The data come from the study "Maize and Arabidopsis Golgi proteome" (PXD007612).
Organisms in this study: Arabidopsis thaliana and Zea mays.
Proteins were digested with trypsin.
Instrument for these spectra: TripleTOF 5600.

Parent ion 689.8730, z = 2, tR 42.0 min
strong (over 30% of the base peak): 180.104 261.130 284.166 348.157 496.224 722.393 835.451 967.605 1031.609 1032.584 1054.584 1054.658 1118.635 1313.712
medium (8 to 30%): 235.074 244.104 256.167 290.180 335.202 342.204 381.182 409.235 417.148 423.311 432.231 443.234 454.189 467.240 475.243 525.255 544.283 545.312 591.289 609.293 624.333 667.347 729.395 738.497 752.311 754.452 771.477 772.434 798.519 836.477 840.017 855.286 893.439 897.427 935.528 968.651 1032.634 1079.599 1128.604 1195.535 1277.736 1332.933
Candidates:
1. IM(ox)SPVLLLDM(ox)SK 0.99
Modified residues: oxidation on M2 and oxidation on M10; Calculated mass: 1377.7248 Da; Bonds covered: 7 of 11; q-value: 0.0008; Observed mass: 1377.731 Da; Residues the ladder does not order: I1-M2, P4-V5, M10-K12
Peak identities: b2 (261.13), b3-CH4SO (284.17), LLD internal (342.20), b3 (348.16), y3 (381.18), y7-H2O++ (409.24), y4 (496.22), b5 (544.28), y5-H2O (591.29), y5 (609.29), y11-H2O++ (624.33), y6 (722.39), y7-CH4SO (771.48), y7 (835.45), y9 (1031.61), y10 (1118.64)